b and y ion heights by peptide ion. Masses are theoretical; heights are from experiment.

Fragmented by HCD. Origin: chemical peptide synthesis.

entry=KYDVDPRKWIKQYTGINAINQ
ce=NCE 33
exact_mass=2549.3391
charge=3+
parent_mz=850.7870
  Peak m/z  INTENSITY      label
--------------------------------
    147.08        470         y1
    261.12        729         y2
    292.17         60         b2
    374.20         40         y3
    407.19        110         b3
    506.26         30         b4
    559.28         10         y5
    621.29        999         b5
    651.35         20      b10^2
    715.40         40      b11^2
    779.43        250      b12^2
    860.96         30      b13^2
    874.44         20         b7
    911.49         30      b14^2
    940.00         40      b15^2
    965.54         90      y16^2
    996.54         80      b16^2
   1002.54         20         b8
   1053.56         60      b17^2
   1089.08        210      b18^2
   1145.62        130      b19^2
   1188.62         10         b9
   1202.64         30      b20^2
   1301.70         20        b10

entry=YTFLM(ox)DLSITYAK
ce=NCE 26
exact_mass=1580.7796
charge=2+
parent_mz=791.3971
  Peak m/z  INTENSITY      label
--------------------------------
    147.11         80         y1
    218.15        150         y2
    265.12        290         b2
    381.21        190         y3
    412.19        200         b3
    482.26        320         y4
    525.27        110         b4
    529.27        110       y9^2
    585.81        240      y10^2
    595.34        120         y5
    659.34        529      y11^2
    672.31         70         b5
    682.38        390         y6
    709.87        110      y12^2
    787.33         60         b6
    795.46        210         y7
    900.42         40         b7
    910.49        579         y8
    987.45         20         b8
   1057.52        999         y9
   1170.61        490        y10
   1317.68        320        y11
   1418.72         40        y12

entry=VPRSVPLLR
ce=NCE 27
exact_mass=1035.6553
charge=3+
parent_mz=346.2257
  Peak m/z  INTENSITY      label
--------------------------------
    175.12         80         y1
    220.63         30       b4^2
    249.67        260       y4^2
    288.20        140         y2
    318.70         10       b6^2
    353.23         10         b3
    401.29        200         y3
    420.77         30       y7^2
    440.26        160         b4
    469.30        999       y8^2
    498.34        380         y4
    539.33        170         b5
    684.44         20         y6

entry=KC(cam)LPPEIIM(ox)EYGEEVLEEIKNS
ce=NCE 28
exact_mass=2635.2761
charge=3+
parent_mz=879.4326
  Peak m/z  INTENSITY      label
--------------------------------
    106.05        135         y1
    220.09        281         y2
    348.19        999         y3
    402.22        916         b3
    419.73        135       b7^2
    461.27        281         y4
    476.27         94       b8^2
    499.27        166         b4
    549.79        260       b9^2
    590.31        406         y5
    614.31        520      b10^2
    695.84        343      b11^2
    705.34        156      y12^2
    719.36        510         y6
    724.35        198      b12^2
    725.37        323         b6
    769.86        104      y13^2
    788.87        239      b13^2
    832.44        520         y7
    838.45        603         b7
    853.39        728      b14^2
    902.93        593      b15^2
    951.53        437         b8
    959.47        260      b16^2
   1023.99        198      b17^2
   1060.55        146         y9
   1098.57        146         b9
   1118.04        219      y19^2
   1145.06        135      b19^2
   1227.61        146        b10
   1246.62        343        y11

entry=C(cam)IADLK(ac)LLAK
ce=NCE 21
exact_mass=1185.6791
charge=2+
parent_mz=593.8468
  Peak m/z  INTENSITY      label
--------------------------------
    147.11        170         y1
    218.15        140         y2
    274.12        440         b2
    331.23         40         y3
    345.16        110         b3
    444.32         40         y4
    460.19         80         b4
    573.27         30         b5
    614.42        110         y5
    727.51         60         y6
    743.38         20         b6
    842.53        190         y7
    856.46         20         b7
    913.57        999         y8
    969.54         40         b8
   1040.58         80         b9

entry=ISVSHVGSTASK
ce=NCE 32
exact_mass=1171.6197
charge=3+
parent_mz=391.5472
  Peak m/z  INTENSITY      label
--------------------------------
    147.11        280         y1
    201.12        130         b2
    234.14        390         y2
    262.64         20       b5^2
    305.18        120         y3
    384.21         40       b8^2
    393.71        659       y8^2
    406.23         70         y4
    437.22        869       y9^2
    486.76        190      y10^2
    493.26        100         y5
    530.28        849      y11^2
    550.28        999         y6
    649.35        769         y7
    786.41        210         y8
    873.44        470         y9

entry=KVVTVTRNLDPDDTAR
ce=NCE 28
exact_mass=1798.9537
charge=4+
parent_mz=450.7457
  Peak m/z  INTENSITY      label
--------------------------------
    175.12        110         y1
    228.17         60         b2
    231.62         10       y4^2
    246.16        130         y2
    327.24         60         b3
    337.66        430       y6^2
    347.20        240         y3
    392.76         20       b7^2
    428.29        110         b4
    449.78        210       b8^2
    462.23        529         y4
    506.32        160       b9^2
    527.36         30         b5
    557.96        260      y15^3
    563.83        999      b10^2
    577.26        260         y5
    637.31         30      y11^2
    669.87         50      b12^2
    674.31        230         y6
    727.39         30      b13^2

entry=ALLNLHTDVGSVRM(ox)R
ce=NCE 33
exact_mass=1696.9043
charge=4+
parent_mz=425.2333
  Peak m/z  INTENSITY      label
--------------------------------
    175.12        145         y1
    185.13        478         b2
    322.15         29         y2
    361.19         58       y6^2
    391.86        550      y10^3
    410.73        666       y7^2
    429.56        174      y11^3
    467.57        246      y12^3
    468.24        319       y8^2
    478.26        333         y3
    505.27        348      y13^3
    518.76        912       y9^2
    542.96         43      y14^3
    561.30         14      b11^2
    587.29        999      y10^2
    643.84        405      y11^2
    664.36         29         y5
    700.86        275      y12^2
    721.38         29         y6
    820.45         72         y7
    935.47         29         y8
   1036.52         29         y9

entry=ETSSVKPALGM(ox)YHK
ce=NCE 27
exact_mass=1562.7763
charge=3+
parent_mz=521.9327
  Peak m/z  INTENSITY      label
--------------------------------
    147.11         80         y1
    231.10        120         b2
    284.17         40         y2
    326.15        150       y5^2
    382.69        130       y6^2
    447.24         50         y3
    466.74        200       y8^2
    530.78        390       y9^2
    580.32        160      y10^2
    594.27         80         y4
    623.83        280      y11^2
    651.29        539         y5
    667.35        999      y12^2
    709.34         50      b13^2
    717.87        120      y13^2
    764.38        140         y6
    835.41         40         y7
    932.47        310         y8
   1060.56         10         y9

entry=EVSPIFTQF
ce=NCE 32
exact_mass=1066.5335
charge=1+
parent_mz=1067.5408
  Peak m/z  INTENSITY      label
--------------------------------
    166.09         50         y1
    229.12        190         b2
    294.14        809         y2
    316.15        370         b3
    395.19        999         y3
    413.20        420         b4
    526.29        430         b5
    542.26        290         y4
    655.34        190         y5
    673.36        220         b6
    752.40        529         y6
    774.40        100         b7
    839.43         90         y7
    902.46         10         b8

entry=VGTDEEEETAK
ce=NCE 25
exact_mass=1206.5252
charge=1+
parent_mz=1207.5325
  Peak m/z  INTENSITY      label
--------------------------------
    319.20        310         y3
    448.24        969         y4
    577.28        739         y5
    706.33        699         y6
    760.30        360         b7
    835.37        899         y7
    889.34        939         b8
    950.39        180         y8
    990.39        709         b9
   1051.44        190         y9
   1061.43        999        b10

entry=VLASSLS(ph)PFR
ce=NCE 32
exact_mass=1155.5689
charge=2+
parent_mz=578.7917
  Peak m/z  INTENSITY      label
--------------------------------
    175.12        190         y1
    213.16        969         b2
    284.20        150         b3
    322.19         60         y2
    371.23         60         b4
    419.24        529         y3
    586.24        110         y4
    699.32         60         y5
    786.35        190         y6
    873.39        410         y7
    944.42        999         y8
   1057.51         90         y9

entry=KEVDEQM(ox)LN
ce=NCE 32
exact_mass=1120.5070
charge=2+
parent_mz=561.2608
  Peak m/z  INTENSITY      label
--------------------------------
    133.06        999         y1
    246.14        400         y2
    258.14         50         b2
    357.21        250         b3
    365.17        250       b6^2
    393.18        120         y3
    438.69        669       b7^2
    472.24        150         b4
    521.24        110         y4
    601.28        190         b5
    729.34        709         b6
    876.38        629         b7
    989.46        330         b8

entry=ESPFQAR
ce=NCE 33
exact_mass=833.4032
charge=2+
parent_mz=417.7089
  Peak m/z  INTENSITY      label
--------------------------------
    175.12        150         y1
    217.08         50         b2
    246.16        270         y2
    261.15         20       y4^2
    309.67        939       y5^2
    353.19         20       y6^2
    374.21        569         y3
    521.28        999         y4
    618.34        729         y5
    705.37         30         y6